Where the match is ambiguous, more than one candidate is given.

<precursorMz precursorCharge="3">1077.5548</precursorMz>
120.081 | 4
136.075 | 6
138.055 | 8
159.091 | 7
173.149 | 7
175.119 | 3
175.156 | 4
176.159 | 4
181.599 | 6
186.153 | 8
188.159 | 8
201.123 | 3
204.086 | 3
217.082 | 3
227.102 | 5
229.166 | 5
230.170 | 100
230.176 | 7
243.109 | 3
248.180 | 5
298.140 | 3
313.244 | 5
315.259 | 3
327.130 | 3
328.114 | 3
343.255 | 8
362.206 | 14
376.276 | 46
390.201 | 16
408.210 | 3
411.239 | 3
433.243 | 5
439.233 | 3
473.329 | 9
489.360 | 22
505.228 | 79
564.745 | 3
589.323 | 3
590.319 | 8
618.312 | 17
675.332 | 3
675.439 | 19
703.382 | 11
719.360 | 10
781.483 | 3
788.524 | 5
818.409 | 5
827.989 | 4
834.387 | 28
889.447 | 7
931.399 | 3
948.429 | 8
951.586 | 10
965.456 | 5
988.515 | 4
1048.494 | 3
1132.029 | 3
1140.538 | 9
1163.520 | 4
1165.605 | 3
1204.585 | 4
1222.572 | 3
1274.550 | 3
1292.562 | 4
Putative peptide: (tmt)-C(cam)DITDNQSEVADK(tmt)TEDYLWLK(tmt) - 0.99
Modifications: a TMT 6/10/11-plex tag on the N-terminus, carbamidomethylation on C1, a TMT 6/10/11-plex tag on K13 and a TMT 6/10/11-plex tag on K21; Calculated mass: 3229.6421 Da; Explained intensity: 72%; Bond coverage: 13 of 20; Protein's organism: Rattus norvegicus; Observed mass: 3229.643 Da; Order not shown by the fragments: Q7-S8, V10-D16
Annotated peaks: y1 = 376.276, y2 = 489.360, y3 = 675.439, y4 = 788.524, y5 = 951.586, b1 = 390.201, b2 = 505.228, b3 = 618.312, b4 = 719.360, b5 = 834.387, b6 = 948.429, b8 = 1163.520, b9 = 1292.562, b16²⁺ = 1140.538, y7-H2O²⁺ = 589.323, b6-NH3 = 931.399, b9-H2O = 1274.550, b16-NH3²⁺ = 1132.029, a1 = 362.206, a3 = 590.319, int TD = 217.082, int NQ = 243.109, int DK(tmt)TE = 703.382, imm Y = 136.075, imm W = 159.091, whole tag = 230.170

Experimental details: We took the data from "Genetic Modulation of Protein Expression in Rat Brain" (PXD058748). Organism of origin: Rattus norvegicus. Sample conditions: material: whole brain. Peptides were produced with trypsin as the protease. Spectra from Orbitrap Fusion, fragmentation method HCD.